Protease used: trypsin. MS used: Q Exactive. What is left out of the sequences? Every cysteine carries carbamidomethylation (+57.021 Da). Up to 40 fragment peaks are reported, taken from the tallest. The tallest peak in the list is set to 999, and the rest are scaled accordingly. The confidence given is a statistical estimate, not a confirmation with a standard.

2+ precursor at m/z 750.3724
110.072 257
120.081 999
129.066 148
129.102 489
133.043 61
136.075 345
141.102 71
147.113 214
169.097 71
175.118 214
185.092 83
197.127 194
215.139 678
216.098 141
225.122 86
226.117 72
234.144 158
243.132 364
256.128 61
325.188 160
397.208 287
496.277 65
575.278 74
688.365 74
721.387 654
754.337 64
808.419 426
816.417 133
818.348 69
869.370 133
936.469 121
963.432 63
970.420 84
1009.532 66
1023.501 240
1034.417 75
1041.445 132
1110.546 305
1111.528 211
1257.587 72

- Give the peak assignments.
  120.081 -> immonium F, 129.066 -> internal AG, 129.102 -> y1-18, 136.075 -> immonium Y, 141.102 -> internal PA-28, 147.113 -> y1, 169.097 -> internal PA, 185.092 -> internal SP, 215.139 -> a2, 216.098 -> internal SQ, 225.122 -> b2-18, 226.117 -> internal PAG, 234.144 -> y2, 243.132 -> b2, 256.128 -> internal SPA, 325.188 -> internal PAGV, 397.208 -> y3, 496.277 -> y4, 575.278 -> internal PAGVYS, 721.387 -> y7, 808.419 -> y8, 936.469 -> y9, 1023.501 -> y10, 1110.546 -> y11, 1257.587 -> y12

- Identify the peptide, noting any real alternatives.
  * ELFSSQSPAGVYSK [confident]

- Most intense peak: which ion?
  Identity of m/z 120.081: immonium F - the immonium ion of phenylalanine.